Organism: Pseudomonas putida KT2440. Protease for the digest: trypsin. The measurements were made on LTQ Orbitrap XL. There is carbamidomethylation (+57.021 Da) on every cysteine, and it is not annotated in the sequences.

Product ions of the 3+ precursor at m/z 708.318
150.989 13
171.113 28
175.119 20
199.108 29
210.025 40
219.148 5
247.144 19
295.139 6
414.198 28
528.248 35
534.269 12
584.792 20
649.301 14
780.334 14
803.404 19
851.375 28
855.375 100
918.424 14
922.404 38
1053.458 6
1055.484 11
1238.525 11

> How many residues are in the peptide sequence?
Length: 19 residues.

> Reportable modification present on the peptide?
None to report.

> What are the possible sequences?
  TPSQPMDKGQMAAMDQQMK (prob. 99%)

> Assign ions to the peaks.
171.113 a2, 199.108 b2, 414.198 b4, 534.269 y4, 649.301 y5, 780.334 y6, 851.375 y7, 855.375 y15++, 922.404 y8, 1053.458 y9, 1238.525 y11

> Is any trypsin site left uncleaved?
1 found, after K8.

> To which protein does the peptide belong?
Uncharacterized protein (PP_5391, Q88BZ2), residues 87 to 105.